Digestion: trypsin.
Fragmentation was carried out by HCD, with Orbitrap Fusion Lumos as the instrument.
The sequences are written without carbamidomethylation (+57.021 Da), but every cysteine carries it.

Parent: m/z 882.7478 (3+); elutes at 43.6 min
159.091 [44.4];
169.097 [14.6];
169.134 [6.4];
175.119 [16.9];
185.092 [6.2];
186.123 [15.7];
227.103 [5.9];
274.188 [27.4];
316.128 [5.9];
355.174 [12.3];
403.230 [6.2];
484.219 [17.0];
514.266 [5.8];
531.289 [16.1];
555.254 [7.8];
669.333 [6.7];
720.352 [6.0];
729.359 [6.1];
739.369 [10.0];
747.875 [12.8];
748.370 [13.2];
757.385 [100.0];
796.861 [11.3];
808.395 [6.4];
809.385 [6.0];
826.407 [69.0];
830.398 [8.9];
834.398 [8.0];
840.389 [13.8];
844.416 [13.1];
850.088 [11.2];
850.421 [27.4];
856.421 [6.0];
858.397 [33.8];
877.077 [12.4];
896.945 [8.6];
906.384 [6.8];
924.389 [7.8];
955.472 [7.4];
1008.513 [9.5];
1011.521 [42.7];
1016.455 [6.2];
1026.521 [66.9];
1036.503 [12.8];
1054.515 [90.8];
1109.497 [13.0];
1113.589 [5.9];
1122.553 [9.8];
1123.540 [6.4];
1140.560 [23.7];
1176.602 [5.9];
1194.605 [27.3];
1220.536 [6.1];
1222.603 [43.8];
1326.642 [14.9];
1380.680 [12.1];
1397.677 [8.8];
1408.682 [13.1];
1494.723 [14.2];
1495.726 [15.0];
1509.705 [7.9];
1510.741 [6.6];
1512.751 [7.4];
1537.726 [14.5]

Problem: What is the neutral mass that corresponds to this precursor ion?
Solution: Take the m/z, subtract 1.00728, multiply what remains by 3, and you get 2645.222 Da.

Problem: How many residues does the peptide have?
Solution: The peptide has 23 residues.

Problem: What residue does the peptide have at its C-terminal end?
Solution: R = arginine.

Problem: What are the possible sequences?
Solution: ETSPTRGEPVPAWEGKS[Phospho]PEQEVR - 99%

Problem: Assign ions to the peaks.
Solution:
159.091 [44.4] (imm. W);
169.097 [14.6] (internal PA);
169.134 [6.4] (none);
175.119 [16.9] (y1);
185.092 [6.2] (internal SP);
186.123 [15.7] (internal GK);
227.103 [5.9] (internal EP);
274.188 [27.4] (y2);
316.128 [5.9] (internal WE);
355.174 [12.3] (internal PAW);
403.230 [6.2] (y3);
484.219 [17.0] (internal PAWE);
514.266 [5.8] (y4-NH3);
531.289 [16.1] (y4);
555.254 [7.8] (y9^2);
669.333 [6.7] (internal PAWEGK);
720.352 [6.0] (none);
729.359 [6.1] (b7);
739.369 [10.0] (y6-H2O);
747.875 [12.8] (y13-H3PO4^2);
748.370 [13.2] (y13-H3PO4^2 13C);
757.385 [100.0] (y6);
796.861 [11.3] (y13^2);
808.395 [6.4] (none);
809.385 [6.0] (none);
826.407 [69.0] (y7-H3PO4);
830.398 [8.9] (a8);
834.398 [8.0] (none);
840.389 [13.8] (b8-H2O);
844.416 [13.1] (none);
850.088 [11.2] (parent-H3PO4^3);
850.421 [27.4] (parent-H3PO4^3 13C);
856.421 [6.0] (none);
858.397 [33.8] (b8);
877.077 [12.4] (parent-NH3^3);
896.945 [8.6] (none);
906.384 [6.8] (none);
924.389 [7.8] (y7);
955.472 [7.4] (none);
1008.513 [9.5] (none);
1011.521 [42.7] (y9-H3PO4);
1016.455 [6.2] (none);
1026.521 [66.9] (a10);
1036.503 [12.8] (b10-H2O);
1054.515 [90.8] (b10);
1109.497 [13.0] (y9);
1113.589 [5.9] (none);
1122.553 [9.8] (none);
1123.540 [6.4] (none);
1140.560 [23.7] (y10-H3PO4);
1176.602 [5.9] (none);
1194.605 [27.3] (a12);
1220.536 [6.1] (y10-H2O);
1222.603 [43.8] (b12);
1326.642 [14.9] (y11-H3PO4);
1380.680 [12.1] (none);
1397.677 [8.8] (y12-H3PO4);
1408.682 [13.1] (b13);
1494.723 [14.2] (y13-H3PO4);
1495.726 [15.0] (y13-H3PO4 13C);
1509.705 [7.9] (none);
1510.741 [6.6] (none);
1512.751 [7.4] (none);
1537.726 [14.5] (b14)